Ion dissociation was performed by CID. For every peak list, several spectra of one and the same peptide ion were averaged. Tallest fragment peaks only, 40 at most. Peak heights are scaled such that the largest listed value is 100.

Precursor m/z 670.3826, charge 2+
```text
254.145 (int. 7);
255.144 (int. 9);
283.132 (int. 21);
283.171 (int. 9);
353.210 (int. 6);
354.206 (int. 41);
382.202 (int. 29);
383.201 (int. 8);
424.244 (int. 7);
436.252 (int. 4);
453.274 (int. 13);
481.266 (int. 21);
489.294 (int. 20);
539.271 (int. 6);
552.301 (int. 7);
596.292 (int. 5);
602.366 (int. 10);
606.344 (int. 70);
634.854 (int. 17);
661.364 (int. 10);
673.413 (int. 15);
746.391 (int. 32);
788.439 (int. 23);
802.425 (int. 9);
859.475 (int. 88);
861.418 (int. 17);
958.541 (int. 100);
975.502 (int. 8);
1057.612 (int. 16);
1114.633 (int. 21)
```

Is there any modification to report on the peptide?
No modification to report.

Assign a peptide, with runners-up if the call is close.
AGPGVVADAITAAVK 99%

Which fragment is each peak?
254.145 (internal PGV); 255.144 (a4+); 283.132 (b4+); 353.210 (internal PGVV); 354.206 (a5+); 382.202 (b5+); 383.201 (b5+ iso1); 424.244 (internal PGVVA); 453.274 (a6+); 481.266 (b6+); 489.294 (y5+); 539.271 (internal PGVVAD); 552.301 (b7+); 606.344 (y13++); 634.854 (y14++); 661.364 (parent-H2O++); 673.413 (y7+); 788.439 (y8+); 859.475 (y9+); 958.541 (y10+); 1057.612 (y11+); 1114.633 (y12+)

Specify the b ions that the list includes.
b4, b5, b6 and b7.